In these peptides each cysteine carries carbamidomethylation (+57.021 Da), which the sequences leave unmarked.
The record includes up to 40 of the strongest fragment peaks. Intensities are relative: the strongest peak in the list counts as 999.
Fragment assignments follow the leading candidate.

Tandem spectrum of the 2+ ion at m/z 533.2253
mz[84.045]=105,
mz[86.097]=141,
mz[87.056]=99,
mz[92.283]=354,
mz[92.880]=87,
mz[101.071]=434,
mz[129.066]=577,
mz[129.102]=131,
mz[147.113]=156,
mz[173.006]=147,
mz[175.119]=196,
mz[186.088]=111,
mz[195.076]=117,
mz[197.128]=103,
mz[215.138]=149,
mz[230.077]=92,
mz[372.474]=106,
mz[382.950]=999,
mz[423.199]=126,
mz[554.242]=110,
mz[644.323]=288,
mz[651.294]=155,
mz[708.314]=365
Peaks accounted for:
175.119 → y1 +R
423.199 → y3 +M(+15.99)T
554.242 → y4 +M
651.294 → y5 +P
708.314 → y6 +G
129.066 → b2 +GA
186.088 → b3 +G
101.071 → a2
230.077 → internal-GGD
Likeliest peptide: GAGGDGPMM(+15.99)TR, 60%; alternatively GAGGDGPM(+15.99)MTR, 40%
Source protein: Phosphate transport protein (PTP1, B8BVT0) | Neutral mass: 1064.436 Da

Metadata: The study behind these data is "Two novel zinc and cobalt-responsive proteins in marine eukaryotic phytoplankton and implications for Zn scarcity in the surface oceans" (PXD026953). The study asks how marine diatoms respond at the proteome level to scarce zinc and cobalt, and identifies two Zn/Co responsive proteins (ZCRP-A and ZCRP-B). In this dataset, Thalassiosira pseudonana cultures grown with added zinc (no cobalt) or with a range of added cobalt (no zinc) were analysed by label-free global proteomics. Experimental condition: organism: Thalassiosira pseudonana; strain: CCMP1335; material: whole cells; treatment: zinc added (no cobalt); time: log phase; medium: EDTA-buffered trace metal seawater medium. Protein cleavage by trypsin. Acquired on Q Exactive.